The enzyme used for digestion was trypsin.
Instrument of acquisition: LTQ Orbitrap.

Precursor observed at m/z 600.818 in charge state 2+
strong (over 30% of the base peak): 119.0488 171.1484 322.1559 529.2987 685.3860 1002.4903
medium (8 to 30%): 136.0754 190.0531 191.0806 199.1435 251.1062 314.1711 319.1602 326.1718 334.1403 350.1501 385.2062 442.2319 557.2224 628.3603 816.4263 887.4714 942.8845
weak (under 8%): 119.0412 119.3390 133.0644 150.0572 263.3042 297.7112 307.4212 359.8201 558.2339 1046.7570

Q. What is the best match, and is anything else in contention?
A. VVDAMGVPIDGK, confident, 99%

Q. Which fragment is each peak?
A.
- y3, 319.1602
- y5, 529.2987
- y6, 628.3603
- y7, 685.3860
- y8, 816.4263
- y9, 887.4714
- y10, 1002.4903
- b2, 199.1435
- b3, 314.1711
- b4, 385.2062
- a2, 171.1484
- internal PID, 326.1718

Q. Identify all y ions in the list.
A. y3, y5, y6, y7, y8, y9 and y10.

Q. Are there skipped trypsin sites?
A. No.

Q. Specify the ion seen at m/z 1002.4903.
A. What appears at m/z 1002.4903 is y10, namely the last 10 residues (DAMGVPIDGK), charge 1+.

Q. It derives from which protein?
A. ATP synthase subunit alpha, mitochondrial (ATPA, P92549), residues 109 to 120; the same sequence is also encoded elsewhere (other genes: 6).